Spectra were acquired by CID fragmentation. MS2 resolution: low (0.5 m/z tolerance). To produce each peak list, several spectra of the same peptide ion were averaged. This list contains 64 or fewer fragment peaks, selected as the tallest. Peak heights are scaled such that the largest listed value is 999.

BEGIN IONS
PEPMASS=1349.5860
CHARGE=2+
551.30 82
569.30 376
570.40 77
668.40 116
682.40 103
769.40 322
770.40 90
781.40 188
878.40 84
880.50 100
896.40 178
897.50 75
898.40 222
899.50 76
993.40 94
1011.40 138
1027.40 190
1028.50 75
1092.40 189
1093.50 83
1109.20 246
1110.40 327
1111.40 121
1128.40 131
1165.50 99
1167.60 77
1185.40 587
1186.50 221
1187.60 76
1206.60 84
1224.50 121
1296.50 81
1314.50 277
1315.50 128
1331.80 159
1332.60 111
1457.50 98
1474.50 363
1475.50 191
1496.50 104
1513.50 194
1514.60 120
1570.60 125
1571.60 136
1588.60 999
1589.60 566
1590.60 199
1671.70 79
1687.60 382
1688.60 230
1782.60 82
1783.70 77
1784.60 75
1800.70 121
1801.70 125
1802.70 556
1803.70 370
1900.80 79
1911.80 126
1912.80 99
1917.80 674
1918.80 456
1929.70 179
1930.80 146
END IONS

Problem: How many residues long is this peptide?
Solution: A total of 23 residues.

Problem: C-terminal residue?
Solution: Residue: lysine (K).

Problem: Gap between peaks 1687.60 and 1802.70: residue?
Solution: Observed 115.10, residue mass 115.03, matched to aspartate (D).

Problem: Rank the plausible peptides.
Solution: GPDVIWLDDVNC(+57.02)EGTEESIFDC(+57.02)K
Confidence: 99%

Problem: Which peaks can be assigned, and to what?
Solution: 569.30 is y4+; 570.40 is y4+ 13C; 668.40 is b6+; 682.40 is y5+; 769.40 is y6+; 770.40 is y6+ 13C; 781.40 is b7+; 878.40 is b8-H2O+; 896.40 is b8+; 897.50 is b8+ 13C; 898.40 is y7+; 899.50 is y7+ 13C; 993.40 is b9-H2O+; 1011.40 is b9+; 1027.40 is y8+; 1028.50 is y8+ 13C; 1092.40 is b10-H2O+; 1093.50 is b10-H2O+ 13C; 1109.20 is y18++; 1110.40 is b10+ or y9-H2O+; 1128.40 is y9+; 1165.50 is y19++; 1167.60 is y10-H2O+; 1185.40 is y10+; 1186.50 is y10+ 13C; 1224.50 is b11+; 1296.50 is y11-H2O+; 1314.50 is y11+; 1315.50 is y11+ 13C; 1457.50 is y12-NH3+; 1474.50 is y12+; 1475.50 is y12+ 13C; 1496.50 is b13-NH3+; 1513.50 is b13+; 1514.60 is b13+ 13C; 1570.60 is b14+; 1571.60 is y13-NH3+; 1588.60 is y13+; 1589.60 is y13+ 13C; 1671.70 is b15+; 1687.60 is y14+; 1688.60 is y14+ 13C; 1800.70 is b16+; 1801.70 is b16+ 13C; 1802.70 is y15+; 1803.70 is y15+ 13C; 1900.80 is y16-NH3+; 1911.80 is b17-H2O+; 1912.80 is b17-H2O+ 13C; 1917.80 is y16+; 1918.80 is y16+ 13C; 1929.70 is b17+; 1930.80 is b17+ 13C

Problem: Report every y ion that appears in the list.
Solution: y4, y5, y6, y7, y8, y9, y10, y11, y12, y13, y14, y15, y16, y18 and y19.

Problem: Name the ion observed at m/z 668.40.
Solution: m/z 668.40 is b6+: the first 6 residues (GPDVIW), charge 1+.

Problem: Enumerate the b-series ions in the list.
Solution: b6, b7, b8, b9, b11, b13, b14, b15, b16 and b17.